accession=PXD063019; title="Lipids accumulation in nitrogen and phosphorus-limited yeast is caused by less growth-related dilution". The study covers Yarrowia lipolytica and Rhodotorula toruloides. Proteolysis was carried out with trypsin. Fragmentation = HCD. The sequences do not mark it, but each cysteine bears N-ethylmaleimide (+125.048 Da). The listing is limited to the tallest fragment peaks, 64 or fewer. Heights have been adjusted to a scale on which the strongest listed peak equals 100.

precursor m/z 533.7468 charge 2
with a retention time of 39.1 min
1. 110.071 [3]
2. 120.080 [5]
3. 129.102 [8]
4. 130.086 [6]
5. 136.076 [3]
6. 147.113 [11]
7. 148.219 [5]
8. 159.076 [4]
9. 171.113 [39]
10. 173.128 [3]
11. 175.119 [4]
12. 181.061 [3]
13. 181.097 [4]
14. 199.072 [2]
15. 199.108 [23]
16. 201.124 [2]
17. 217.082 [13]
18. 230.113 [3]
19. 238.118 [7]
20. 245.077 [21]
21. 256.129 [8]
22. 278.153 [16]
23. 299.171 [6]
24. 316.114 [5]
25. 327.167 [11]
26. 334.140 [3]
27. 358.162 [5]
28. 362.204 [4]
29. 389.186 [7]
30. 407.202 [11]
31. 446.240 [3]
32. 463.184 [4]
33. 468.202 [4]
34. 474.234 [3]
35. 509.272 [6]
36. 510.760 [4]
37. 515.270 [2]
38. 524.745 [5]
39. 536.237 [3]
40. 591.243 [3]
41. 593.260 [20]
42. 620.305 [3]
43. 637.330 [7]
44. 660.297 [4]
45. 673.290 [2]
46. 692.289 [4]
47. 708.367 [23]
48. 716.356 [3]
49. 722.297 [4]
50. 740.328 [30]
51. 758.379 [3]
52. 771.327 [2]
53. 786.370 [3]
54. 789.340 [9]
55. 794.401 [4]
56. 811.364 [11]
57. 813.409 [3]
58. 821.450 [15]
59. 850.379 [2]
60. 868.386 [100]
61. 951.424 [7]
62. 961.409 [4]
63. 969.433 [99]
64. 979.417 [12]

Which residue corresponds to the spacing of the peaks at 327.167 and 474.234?
Spacing 147.067 -> phenylalanine (F), residue mass 147.068.

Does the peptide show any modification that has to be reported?
No, none to report.

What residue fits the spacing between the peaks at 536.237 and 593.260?
The distance between the peaks is 57.023, which fits the residue mass of glycine (G), 57.021.

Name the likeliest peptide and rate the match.
PTGAFGEEMK - very high

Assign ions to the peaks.
| m/z | ion |
|---|---|
| 120.080 | immonium F |
| 129.102 | y1-H2O |
| 130.086 | y1-NH3 |
| 147.113 | y1 |
| 159.076 | TG internal |
| 171.113 | a2 |
| 181.097 | b2-H2O |
| 199.108 | b2 |
| 230.113 | TGA internal |
| 238.118 | b3-H2O |
| 256.129 | b3 |
| 278.153 | y2 |
| 299.171 | a4 |
| 316.114 | GEE internal |
| 327.167 | b4 |
| 334.140 | FGE internal |
| 389.186 | y3-H2O |
| 446.240 | a5 |
| 463.184 | FGEE internal |
| 474.234 | b5 |
| 524.745 | p-H2O++ |
| 536.237 | y4 |
| 593.260 | y5 |
| 660.297 | b7 |
| 740.328 | y6 |
| 771.327 | b8-H2O |
| 789.340 | b8 |
| 811.364 | y7 |
| 850.379 | y8-H2O |
| 868.386 | y8 |
| 951.424 | y9-H2O |
| 969.433 | y9 |

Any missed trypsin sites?
No, none.

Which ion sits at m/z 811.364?
m/z 811.364 is identified as y7, representing the last 7 residues (AFGEEMK), charge 1+.

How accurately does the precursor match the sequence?
A theoretical m/z of 533.7473 puts the error at -1.0 ppm.

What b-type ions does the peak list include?
b2, b3, b4, b5, b7 and b8.